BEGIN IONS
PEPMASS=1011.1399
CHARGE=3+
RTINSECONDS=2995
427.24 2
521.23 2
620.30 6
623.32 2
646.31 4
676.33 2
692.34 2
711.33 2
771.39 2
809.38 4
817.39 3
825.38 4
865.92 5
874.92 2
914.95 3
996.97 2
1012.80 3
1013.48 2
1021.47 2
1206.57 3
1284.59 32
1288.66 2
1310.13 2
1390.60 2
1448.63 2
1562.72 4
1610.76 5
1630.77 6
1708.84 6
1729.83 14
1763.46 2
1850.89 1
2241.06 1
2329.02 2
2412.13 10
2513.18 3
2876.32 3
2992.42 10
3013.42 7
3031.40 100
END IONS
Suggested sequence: GTYAQVGNDIYPFISVPTNYYPNGSGSK with a sodium ion in place of a proton (+21.982 Da); the site is not settled 40%
Measured neutral mass: 3030.398 Da
Assignments:
* 646.31 = y7+
* 809.38 = y8+
* 1284.59 = y12+
* 692.34 = y13++
* 865.92 = y16++
* 2241.06 = y20+
* 2412.13 = y22+
* 1206.57 = y22++
* 521.23 = b5+
* 620.30 = b6+
* 1448.63 = b13+
* 1630.77 = b15-H2O+
* 1729.83 = b16-H2O+
* 3031.40 = precursor+

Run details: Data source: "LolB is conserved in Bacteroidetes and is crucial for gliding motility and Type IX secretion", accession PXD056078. Material from Flavobacterium johnsoniae was analysed. Proteolytic enzyme: trypsin. Instrument of acquisition: timsTOF Pro.